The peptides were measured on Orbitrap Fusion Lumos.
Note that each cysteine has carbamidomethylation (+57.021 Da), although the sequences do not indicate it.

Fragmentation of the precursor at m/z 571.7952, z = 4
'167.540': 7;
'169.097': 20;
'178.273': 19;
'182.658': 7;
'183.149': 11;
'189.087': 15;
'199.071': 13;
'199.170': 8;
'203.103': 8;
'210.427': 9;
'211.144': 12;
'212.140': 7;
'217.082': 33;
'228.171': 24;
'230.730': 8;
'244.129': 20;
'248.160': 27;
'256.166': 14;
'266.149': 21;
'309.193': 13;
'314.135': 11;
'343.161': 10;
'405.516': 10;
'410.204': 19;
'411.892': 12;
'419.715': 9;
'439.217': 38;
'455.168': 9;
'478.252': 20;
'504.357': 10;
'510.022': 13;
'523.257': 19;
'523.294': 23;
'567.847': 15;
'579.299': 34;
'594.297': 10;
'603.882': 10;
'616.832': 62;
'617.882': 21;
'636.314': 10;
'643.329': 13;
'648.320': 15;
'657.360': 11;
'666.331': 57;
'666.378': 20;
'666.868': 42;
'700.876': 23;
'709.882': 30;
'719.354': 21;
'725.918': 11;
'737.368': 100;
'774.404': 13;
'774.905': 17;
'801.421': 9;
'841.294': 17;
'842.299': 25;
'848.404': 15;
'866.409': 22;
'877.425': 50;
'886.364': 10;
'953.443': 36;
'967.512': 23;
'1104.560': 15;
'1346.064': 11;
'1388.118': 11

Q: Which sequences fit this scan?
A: VKLPHS(+79.97)PKPPAVSEASTTETK
Estimated probability: 99%
Other possibilities: none close

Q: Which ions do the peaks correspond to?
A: 169.097 = int. PA, 189.087 = int. ST, 199.071 = int. SE-H2O, 203.103 = int. TT, 211.144 = b(2)-NH3, 217.082 = int. SE, 228.171 = b(2), 248.160 = y(2), 266.149 = int. PPA, 478.252 = y(4), 567.847 = b(11)-H3PO4 2+, 579.299 = y(5), 616.832 = b(11) 2+, 648.320 = y(6)-H2O, 657.360 = b(12)-H2O 2+, 666.331 = y(6), 700.876 = b(13)-H2O 2+, 709.882 = b(13) 2+, 719.354 = y(7)-H2O, 737.368 = y(7), 774.404 = b(14) 2+, 774.905 = b(14) 2+ isotope, 848.404 = y(8)-H2O, 866.409 = y(8), 953.443 = y(9), 967.512 = b(8)

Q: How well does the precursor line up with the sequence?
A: Expected m/z 571.7951; deviation +0.2 ppm.

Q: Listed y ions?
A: y2, y4, y5, y6, y7, y8 and y9.